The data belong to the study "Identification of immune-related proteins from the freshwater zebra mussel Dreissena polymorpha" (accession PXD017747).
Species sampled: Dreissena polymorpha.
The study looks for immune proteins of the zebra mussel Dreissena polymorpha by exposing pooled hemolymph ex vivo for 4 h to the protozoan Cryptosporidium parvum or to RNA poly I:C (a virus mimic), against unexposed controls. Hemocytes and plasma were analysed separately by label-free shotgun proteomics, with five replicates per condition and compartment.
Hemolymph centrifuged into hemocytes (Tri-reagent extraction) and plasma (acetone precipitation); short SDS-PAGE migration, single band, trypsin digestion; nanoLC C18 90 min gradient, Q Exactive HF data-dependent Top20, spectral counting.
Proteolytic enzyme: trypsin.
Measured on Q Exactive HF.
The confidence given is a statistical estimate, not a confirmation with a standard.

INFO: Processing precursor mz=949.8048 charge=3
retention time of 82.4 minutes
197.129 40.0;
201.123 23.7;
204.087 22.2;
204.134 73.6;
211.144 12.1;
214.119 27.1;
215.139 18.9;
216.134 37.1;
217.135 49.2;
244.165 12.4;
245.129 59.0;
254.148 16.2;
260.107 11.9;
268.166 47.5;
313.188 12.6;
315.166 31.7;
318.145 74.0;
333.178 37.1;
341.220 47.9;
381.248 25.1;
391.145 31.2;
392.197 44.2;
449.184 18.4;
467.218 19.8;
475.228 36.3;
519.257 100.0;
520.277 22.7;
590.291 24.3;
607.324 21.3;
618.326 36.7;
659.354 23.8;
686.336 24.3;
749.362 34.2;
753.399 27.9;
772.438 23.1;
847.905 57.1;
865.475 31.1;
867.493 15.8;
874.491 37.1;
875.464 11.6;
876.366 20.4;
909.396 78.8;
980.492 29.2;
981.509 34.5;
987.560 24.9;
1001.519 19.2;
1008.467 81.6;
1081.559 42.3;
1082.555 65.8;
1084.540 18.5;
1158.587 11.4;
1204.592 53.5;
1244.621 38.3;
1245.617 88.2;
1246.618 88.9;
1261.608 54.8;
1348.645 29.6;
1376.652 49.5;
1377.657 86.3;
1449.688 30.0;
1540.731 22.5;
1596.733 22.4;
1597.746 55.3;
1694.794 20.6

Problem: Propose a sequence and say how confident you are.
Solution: SKPFFPGLITYM(ox)TSGPVVC(cam)MVWEGK
How sure: 0.99

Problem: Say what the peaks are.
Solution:
204.134: y2+
216.134: b2+
268.166: int(PGL)
313.188: b3+
315.166: y3-H2O+
333.178: y3+
381.248: int(PGLI)
391.145: int(VC(cam)M)
392.197: int(PFF)
519.257: y4+
607.324: b5+
618.326: y5+
659.354: int(PFFPGL)
686.336: int(PVVC(cam)MV)
749.362: y6+
874.491: b8+
909.396: y7+
987.560: b9+
1008.467: y8+
1204.592: y10+
1261.608: y11+
1348.645: y12+
1449.688: y13+
1596.733: y14+